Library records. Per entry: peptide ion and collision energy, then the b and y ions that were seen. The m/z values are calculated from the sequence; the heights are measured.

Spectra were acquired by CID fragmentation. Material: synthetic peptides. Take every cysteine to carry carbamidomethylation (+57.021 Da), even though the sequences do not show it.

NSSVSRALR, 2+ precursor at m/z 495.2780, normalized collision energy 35
175.119 558 y1
202.082 258 b2
258.174 21 y4²⁺
288.203 150 y2
289.114 94 b3
316.162 25 b6²⁺
351.224 172 y6²⁺
351.680 172 b7²⁺
359.240 391 y3
388.183 42 b4
394.741 176 y7²⁺
408.222 52 b8²⁺
438.257 366 y8²⁺
475.215 95 b5
515.341 36 y4
602.373 76 y5
631.316 181 b6
701.442 69 y6
702.353 160 b7
788.474 189 y7
815.437 999 b8
875.506 23 y8

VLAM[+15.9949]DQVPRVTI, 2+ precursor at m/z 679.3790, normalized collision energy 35
213.160 19 b2
233.150 28 y2
284.197 15 b3
332.218 12 y3
431.232 25 b4
464.267 7 y8²⁺
488.319 43 y4
513.774 55 b9²⁺
537.784 19 y9²⁺
546.259 47 b5
563.308 171 b10²⁺
573.303 157 y10²⁺
585.372 999 y5
613.832 329 b11²⁺
629.845 32 y11²⁺
674.318 1 b6
684.440 73 y6
773.386 404 b7
812.499 66 y7
870.439 15 b8
927.526 89 y8
1026.540 20 b9
1074.561 39 y9
1125.609 47 b10
1145.598 62 y10
1226.656 5 b11
1258.682 1 y11

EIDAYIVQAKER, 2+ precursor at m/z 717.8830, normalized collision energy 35
243.134 90 b2
304.162 180 y2
358.161 80 b3
365.714 41 y6²⁺
422.256 45 y7²⁺
429.198 112 b4
432.257 181 y3
503.294 414 y4
539.306 357 y9²⁺
566.306 36 b10²⁺
592.261 247 b5
596.820 619 y10²⁺
631.352 580 y5
653.362 272 y11²⁺
705.345 170 b6
730.421 999 y6
804.414 134 b7
843.505 838 y7
932.472 55 b8
1003.509 61 b9
1006.568 541 y8
1077.605 112 y9
1131.604 81 b10
1192.632 246 y10
1260.647 199 b11
1305.716 32 y11

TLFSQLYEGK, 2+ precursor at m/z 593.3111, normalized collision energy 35
204.134 41 y2
215.139 169 b2
305.166 1 y5²⁺
333.177 75 y3
362.207 67 b3
369.195 4 y6²⁺
412.711 9 y7²⁺
449.239 18 b4
486.245 277 y8²⁺
496.240 181 y4
542.787 21 y9²⁺
577.298 36 b5
609.324 91 y5
690.382 94 b6
737.383 72 y6
824.415 328 y7
853.445 63 b7
971.483 999 y8
982.488 87 b8
1039.510 14 b9
1084.567 4 y9

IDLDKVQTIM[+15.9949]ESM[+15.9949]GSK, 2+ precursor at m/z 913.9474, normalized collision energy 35
291.166 30 y3
342.202 20 b3
438.202 74 y4
457.229 159 b4
457.253 159 b8²⁺
508.225 15 y9²⁺
513.795 8 b9²⁺
525.234 170 y5
572.255 42 y10²⁺
585.324 179 b5
587.313 16 b10²⁺
654.276 403 y6
684.393 589 b6
685.836 460 y12²⁺
695.350 13 b12²⁺
743.350 118 y13²⁺
768.868 64 b13²⁺
797.379 31 b14²⁺
799.892 999 y14²⁺
801.312 447 y7
812.451 248 b7
840.895 86 b15²⁺
857.405 69 y15²⁺
1015.443 407 y9
1026.583 283 b9
1143.502 698 y10
1173.618 78 b10
1242.570 362 y11
1302.661 90 b11
1370.665 33 y12
1389.693 51 b12
1485.692 15 y13
1536.728 27 b13
1593.750 15 b14
1598.776 10 y14
1680.782 17 b15

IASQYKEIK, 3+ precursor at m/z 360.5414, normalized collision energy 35
147.113 4 y1
185.128 55 b2
195.123 2 y3²⁺
260.197 88 y2
272.160 1 b3
340.703 2 y5²⁺
346.192 3 b6²⁺
389.239 3 y3
400.219 1 b4
404.732 4 y6²⁺
410.714 42 b7²⁺
448.248 402 y7²⁺
467.256 2 b8²⁺
483.766 999 y8²⁺
517.334 2 y4
563.282 3 b5
680.398 5 y5
691.377 2 b6
808.456 1 y6
820.420 6 b7
895.488 1 y7

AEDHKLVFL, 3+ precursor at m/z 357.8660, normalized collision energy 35
132.102 88 y1
201.087 20 b2
227.090 10 b4²⁺
279.170 23 y2
310.213 1 y5²⁺
316.114 5 b3
378.742 10 y6²⁺
397.214 47 b7²⁺
436.255 65 y7²⁺
453.173 14 b4
470.748 999 b8²⁺
500.777 78 y8²⁺
581.268 2 b5
619.418 2 y5
694.352 5 b6
793.420 1 b7